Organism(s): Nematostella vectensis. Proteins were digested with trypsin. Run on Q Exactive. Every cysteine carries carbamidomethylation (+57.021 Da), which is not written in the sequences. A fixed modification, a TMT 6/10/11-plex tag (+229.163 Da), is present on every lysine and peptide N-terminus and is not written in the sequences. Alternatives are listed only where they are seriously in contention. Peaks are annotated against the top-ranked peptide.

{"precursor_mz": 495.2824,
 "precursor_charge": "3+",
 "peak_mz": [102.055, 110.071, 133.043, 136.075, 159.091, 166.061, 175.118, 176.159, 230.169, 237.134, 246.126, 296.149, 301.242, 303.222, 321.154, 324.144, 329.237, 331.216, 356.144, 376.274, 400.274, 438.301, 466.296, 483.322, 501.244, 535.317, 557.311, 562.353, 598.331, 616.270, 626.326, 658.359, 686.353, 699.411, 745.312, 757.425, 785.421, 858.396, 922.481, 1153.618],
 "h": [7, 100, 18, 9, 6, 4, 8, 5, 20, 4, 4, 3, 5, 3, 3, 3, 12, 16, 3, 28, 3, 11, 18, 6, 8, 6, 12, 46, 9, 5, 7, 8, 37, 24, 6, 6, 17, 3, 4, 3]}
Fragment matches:
376.27	y1+ +K
562.35	y2+ +W
699.41	y3+ +H
1153.62	y7+
331.22	b1+ +T
557.31	b3+ +PE
686.35	b4+ +E
785.42	b5+ +V
922.48	b6+ +H
303.22	a1+
400.27	a2+
658.36	a4+
757.43	a5+
237.13	int(VH)
296.15	int(HW-CO)
324.14	int(HW)
356.14	int(PEE)
102.06	immonium E
110.07	immonium H
159.09	immonium W
230.17	whole tag
Proposed sequence: TPEEVHWK
Confidence in the match: 99%
PTMs: only the fixed ones
Elemental formula: C63[13C]8H108N14[15N]2O18
Monoisotopic mass: 1482.8237 Da
Matched intensity: 71%
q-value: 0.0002
Precursor neutral mass: 1482.825 Da